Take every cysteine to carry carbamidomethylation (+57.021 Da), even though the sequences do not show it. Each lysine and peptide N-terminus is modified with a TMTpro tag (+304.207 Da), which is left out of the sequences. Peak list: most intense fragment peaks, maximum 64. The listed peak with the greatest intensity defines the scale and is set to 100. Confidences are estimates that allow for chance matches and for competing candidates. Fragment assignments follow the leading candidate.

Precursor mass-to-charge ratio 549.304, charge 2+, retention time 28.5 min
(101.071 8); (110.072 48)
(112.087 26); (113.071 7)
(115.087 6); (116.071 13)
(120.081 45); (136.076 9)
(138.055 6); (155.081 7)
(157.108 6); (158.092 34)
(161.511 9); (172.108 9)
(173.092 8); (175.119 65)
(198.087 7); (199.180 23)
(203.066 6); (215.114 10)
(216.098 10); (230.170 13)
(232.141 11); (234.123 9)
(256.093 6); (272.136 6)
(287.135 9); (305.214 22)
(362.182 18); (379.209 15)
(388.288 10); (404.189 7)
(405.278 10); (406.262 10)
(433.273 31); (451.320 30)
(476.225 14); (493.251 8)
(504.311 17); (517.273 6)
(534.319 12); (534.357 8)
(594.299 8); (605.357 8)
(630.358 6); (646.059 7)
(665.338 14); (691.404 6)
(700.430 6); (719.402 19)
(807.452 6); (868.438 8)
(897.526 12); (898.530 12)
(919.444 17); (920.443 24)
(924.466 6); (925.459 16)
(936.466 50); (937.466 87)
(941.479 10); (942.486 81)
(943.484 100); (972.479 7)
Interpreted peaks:
* 175.119 = y1 +R
* 232.141 = y2 +G
* 379.209 = y3 +F
* 493.251 = y4 +N
* 594.299 = y5 +T
* 665.338 = y6 +A
* 433.273 = b1 +Q
* 504.311 = b2 +A
* 605.357 = b3 +T
* 719.402 = b4 +N
* 157.108 = y1-H2O
* 158.092 = y1-NH3
* 215.114 = y2-NH3
* 362.182 = y3-NH3
* 476.225 = y4-NH3
* 405.278 = a1
* 691.404 = a4
* 287.135 = internal ATN
* 101.071 = immonium Q
* 112.087 = immonium R-NH3
* 120.081 = immonium F
* 305.214 = tag ion
Assignment: QATNFGR
Est. probability: 0.99
Bond coverage: 6 of 6
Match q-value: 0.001
Protein: Deoxyhypusine synthase (DHPS, P49366)
Taxon: Homo sapiens
Measured neutral mass: 1096.593 Da
Residues whose order the peaks leave open: none

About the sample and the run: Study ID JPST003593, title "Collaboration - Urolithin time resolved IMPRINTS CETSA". The sample originates from Homo sapiens. Time-resolved IMPRINTS-CETSA was used to profile changes in protein thermal stability and abundance in HEK293 cells treated with urolithin. Cells from three biological replicates treated with DMSO or urolithin for 30 min, 2 h, 6 h and 12 h were heated and multiplexed with TMT16 labels, and each multiplex was fractionated before LC-MS. Sample details: strain: HEK293; material: cells; fraction: 8. Digestion of the proteins employed trypsin. The mass spectrometer used was Q Exactive, with HCD as the fragmentation method.